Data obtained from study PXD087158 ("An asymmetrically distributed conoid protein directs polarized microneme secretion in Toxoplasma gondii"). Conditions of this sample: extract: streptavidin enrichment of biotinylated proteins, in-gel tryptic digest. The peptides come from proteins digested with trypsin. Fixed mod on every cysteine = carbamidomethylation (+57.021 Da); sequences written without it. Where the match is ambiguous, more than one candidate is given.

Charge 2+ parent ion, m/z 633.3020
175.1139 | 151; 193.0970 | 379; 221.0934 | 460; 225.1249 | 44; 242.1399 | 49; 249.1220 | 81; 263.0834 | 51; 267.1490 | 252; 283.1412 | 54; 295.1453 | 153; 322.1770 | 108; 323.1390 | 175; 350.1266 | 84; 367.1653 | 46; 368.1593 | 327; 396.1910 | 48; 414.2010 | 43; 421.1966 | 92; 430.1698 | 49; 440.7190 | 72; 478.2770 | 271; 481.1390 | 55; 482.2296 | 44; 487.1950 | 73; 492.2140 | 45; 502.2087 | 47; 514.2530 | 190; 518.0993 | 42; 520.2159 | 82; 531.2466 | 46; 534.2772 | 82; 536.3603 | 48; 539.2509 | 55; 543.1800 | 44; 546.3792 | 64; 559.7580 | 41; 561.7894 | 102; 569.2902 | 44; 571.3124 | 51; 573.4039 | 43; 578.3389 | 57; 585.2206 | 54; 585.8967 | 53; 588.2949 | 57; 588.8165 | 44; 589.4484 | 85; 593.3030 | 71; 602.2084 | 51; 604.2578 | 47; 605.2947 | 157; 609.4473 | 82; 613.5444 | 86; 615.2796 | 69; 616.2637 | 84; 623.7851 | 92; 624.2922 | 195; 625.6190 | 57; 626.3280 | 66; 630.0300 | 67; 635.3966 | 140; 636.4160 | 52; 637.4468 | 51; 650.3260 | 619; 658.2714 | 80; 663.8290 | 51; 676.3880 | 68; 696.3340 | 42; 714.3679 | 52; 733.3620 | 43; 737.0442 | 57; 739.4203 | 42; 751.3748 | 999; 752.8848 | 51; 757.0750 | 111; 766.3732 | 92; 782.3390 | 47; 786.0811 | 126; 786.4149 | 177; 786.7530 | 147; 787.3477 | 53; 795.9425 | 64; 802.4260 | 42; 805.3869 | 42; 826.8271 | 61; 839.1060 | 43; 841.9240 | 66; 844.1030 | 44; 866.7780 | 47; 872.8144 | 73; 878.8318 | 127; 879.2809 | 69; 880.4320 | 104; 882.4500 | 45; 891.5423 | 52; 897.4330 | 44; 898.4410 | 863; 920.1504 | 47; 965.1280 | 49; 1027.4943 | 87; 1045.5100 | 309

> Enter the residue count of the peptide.
Length: 11 residues.

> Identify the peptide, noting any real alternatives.
GYFFTGDGVFR [very high, 99%]

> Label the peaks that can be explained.
y(4) (478.28) | y(5) (593.30) | y(6) (650.33) | y(7) (751.37) | y(8) (898.44) | y(9) (1045.51) | b(2) (221.09) | b(3) (368.16) | y(7)-H2O (733.36) | y(8)-H2O (880.43) | y(8)-H2O++ (440.72) | y(9)-H2O (1027.49) | y(9)-H2O++ (514.25) | a(2) (193.10) | precursor-H2O++ (624.29) | internal-FT (249.12) | internal-FF-CO (267.15) | internal-FF (295.15) | internal-FFT (396.19)